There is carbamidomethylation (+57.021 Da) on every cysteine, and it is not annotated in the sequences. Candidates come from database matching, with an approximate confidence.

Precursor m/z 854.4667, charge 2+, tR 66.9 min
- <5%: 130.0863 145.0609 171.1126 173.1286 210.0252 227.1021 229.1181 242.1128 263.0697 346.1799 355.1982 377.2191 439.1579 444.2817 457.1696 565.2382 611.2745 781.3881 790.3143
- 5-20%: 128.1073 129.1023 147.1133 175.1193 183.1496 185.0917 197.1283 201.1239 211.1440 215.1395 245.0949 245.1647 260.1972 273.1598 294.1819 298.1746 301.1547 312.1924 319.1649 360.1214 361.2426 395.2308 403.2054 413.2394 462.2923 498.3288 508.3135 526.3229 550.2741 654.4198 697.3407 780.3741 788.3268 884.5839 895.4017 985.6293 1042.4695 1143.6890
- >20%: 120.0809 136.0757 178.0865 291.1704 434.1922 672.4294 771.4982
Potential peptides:
1. [+42.0106]-YLDMGTTLVPLTTLK (prob. 0.99)
Modifications: acetylation on the N-terminus | Chemical formula: C78H130N16O24S | Calculated mass: 1706.9165 Da | Share of listed intensity explained: 73% | Cleavages seen: 11 of 14 | Precursor neutral mass: 1706.919 Da | Order not shown by the fragments: Y1-L2, G5-T6, P10-L11
Peak labels: [(672.43, "y6"), (178.09, "a1"), (434.19, "b3"), (291.17, "a2"), (136.08, "imm Y"), (771.50, "y7"), (462.29, "y4"), (301.15, "b2-H2O"), (319.16, "b2"), (147.11, "y1"), (361.24, "y3"), (1143.69, "y11"), (312.19, "int(PLT)"), (294.18, "int(PLT-H2O)"), (129.10, "y1-H2O"), (413.24, "int(PLTT)"), (211.14, "int(PL)"), (526.32, "int(PLTTL)"), (654.42, "y6-H2O"), (260.20, "y2"), (985.63, "y9"), (183.15, "int(PL-CO)"), (215.14, "int(TL)"), (884.58, "y8"), (197.13, "int(VP)"), (201.12, "int(LD-CO)"), (130.09, "y1-NH3"), (565.24, "b4"), (229.12, "int(LD)"), (444.28, "y4-H2O")]

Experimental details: The sample was sourced from Homo sapiens. The sample: material: ejaculated spermatozoa. The proteins underwent trypsin digestion. Precursor fragmentation: HCD.